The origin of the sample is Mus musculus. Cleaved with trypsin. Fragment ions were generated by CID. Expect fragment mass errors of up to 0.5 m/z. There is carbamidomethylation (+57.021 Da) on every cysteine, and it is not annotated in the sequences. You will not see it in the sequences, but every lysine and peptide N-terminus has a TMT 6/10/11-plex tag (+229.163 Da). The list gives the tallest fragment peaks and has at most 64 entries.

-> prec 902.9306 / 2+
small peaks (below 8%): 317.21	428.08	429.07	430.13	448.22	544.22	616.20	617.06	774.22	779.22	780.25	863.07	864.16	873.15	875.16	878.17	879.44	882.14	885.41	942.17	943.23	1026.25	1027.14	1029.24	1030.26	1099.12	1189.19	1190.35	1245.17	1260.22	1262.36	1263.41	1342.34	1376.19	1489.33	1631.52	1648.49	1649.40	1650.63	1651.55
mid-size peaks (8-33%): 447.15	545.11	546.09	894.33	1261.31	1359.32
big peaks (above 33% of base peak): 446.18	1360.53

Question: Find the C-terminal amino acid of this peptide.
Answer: Arginine, symbol R.

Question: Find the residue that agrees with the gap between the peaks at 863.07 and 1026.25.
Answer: The residue matching the gap of 163.18 is tyrosine (Y), residue mass 163.06.

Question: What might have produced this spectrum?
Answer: SLDAYYSSQDPSSR
Est. probability: 99%

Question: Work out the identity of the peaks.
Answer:
b1 317.21
y4-H2O 428.08
y4-NH3 429.07
y4 446.18
y4 isotope 447.15
b3 545.11
b4 616.20
b5 779.22
y8 863.07
y8 isotope 864.16
b6 942.17
y9 1026.25
b7 1029.24
b7 isotope 1030.26
y11 1260.22
b10-NH3 1342.34
b10 1359.32

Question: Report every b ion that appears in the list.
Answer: b1, b3, b4, b5, b6, b7 and b10.

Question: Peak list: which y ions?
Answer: y4, y8, y9 and y11.

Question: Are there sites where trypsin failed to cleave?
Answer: No site was missed.